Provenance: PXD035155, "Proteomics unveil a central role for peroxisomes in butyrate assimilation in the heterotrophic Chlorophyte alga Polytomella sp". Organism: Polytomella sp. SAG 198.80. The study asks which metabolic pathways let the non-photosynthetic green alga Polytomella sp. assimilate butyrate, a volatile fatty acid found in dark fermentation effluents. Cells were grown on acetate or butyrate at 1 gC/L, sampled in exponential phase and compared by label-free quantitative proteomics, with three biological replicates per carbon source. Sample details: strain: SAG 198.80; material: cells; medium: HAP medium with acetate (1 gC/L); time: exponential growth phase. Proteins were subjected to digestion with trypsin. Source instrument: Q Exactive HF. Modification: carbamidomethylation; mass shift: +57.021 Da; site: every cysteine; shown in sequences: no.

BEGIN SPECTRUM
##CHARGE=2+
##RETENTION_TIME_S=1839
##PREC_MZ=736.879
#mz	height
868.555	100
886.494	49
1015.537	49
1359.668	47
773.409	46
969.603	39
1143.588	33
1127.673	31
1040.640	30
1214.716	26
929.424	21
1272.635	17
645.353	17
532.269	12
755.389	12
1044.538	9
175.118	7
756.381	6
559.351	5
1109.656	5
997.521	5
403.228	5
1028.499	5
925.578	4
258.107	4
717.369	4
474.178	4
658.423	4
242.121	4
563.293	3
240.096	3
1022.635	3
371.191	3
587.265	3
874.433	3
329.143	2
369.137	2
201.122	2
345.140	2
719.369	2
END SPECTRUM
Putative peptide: ISEQEIQIELDR
How sure: high
Other possibilities: -
PTMs: none
Formula: C62H105N17O24
Calculated mass: 1471.7518 Da
Matched intensity: 50%
Backbone bonds with an ion: 10 of 11
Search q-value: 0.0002
Protein: Chorismate synthase (PPAR00522_LOCUS17488, A0A7S0VEP0)
Order not shown by the fragments: L10-D11
Assigned peaks: 175.118: y1 | 201.122: b2 | 240.096: int EQ-H2O | 258.107: int EQ | 345.140: int SEQ | 371.191: int QEI | 403.228: y3 | 474.178: int SEQE | 532.269: y4 | 563.293: y9-H2O^2 | 587.265: b5 | 645.353: y5 | 756.381: y6-NH3 | 773.409: y6 | 886.494: y7 | 997.521: y8-H2O | 1015.537: y8 | 1143.588: y9 | 1272.635: y10 | 1359.668: y11
Further peaks fit a co-eluting peptide: ASTSSATPLVLTAVR (2+), giving 559.351: y5 | 658.423: y6 | 868.555: y8 | 969.603: y9 | 1040.640: y10 | 1127.673: y11